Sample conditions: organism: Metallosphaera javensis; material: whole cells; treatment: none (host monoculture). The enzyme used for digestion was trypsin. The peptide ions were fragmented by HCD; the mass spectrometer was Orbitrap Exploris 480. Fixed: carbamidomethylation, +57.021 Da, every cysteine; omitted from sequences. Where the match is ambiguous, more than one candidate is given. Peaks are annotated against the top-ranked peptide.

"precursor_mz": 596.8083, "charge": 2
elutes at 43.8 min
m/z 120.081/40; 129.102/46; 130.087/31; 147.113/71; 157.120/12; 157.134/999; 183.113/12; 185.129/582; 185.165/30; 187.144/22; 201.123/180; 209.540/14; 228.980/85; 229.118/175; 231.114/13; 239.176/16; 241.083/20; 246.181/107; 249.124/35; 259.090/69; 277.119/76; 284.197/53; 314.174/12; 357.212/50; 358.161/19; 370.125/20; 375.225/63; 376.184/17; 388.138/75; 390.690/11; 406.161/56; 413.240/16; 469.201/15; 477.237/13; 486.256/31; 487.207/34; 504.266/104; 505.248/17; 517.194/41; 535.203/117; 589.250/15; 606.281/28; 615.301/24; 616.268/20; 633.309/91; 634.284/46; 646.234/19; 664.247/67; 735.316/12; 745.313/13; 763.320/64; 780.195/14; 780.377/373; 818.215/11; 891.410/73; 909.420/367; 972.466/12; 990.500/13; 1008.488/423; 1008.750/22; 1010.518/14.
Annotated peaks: 147.113 y1 +K | 246.181 y2 +V | 375.225 y3 +E | 504.266 y4 +E | 633.309 y5 +E | 780.377 y6 +F | 390.690 y6^2 | 909.420 y7 +E | 1008.488 y8 +V | 185.129 b2 +AI | 284.197 b3 +V | 413.240 b4 +E | 129.102 y1-18 | 130.087 y1-17 | 357.212 y3-18 | 486.256 y4-18 | 615.301 y5-18 | 891.410 y7-18 | 157.134 a2 | 201.123 int(VE-28) | 229.118 int(VE) | 241.083 int(EE-18) | 249.124 int(EF-28) | 259.090 int(EE) | 277.119 int(EF) | 358.161 int(EEV) | 370.125 int(EEE-18) | 376.184 int(VEF) | 388.138 int(EEE) | 406.161 int(EFE) | 487.207 int(EEEV) | 535.203 int(EFEE) | 120.081 imm F
Hits:
* AIVEFEEEVK: 99%
Modifications: none
Monoisotopic mass: 1191.6023 Da
Backbone bonds with an ion: 8 of 9
Measured neutral mass: 1191.602 Da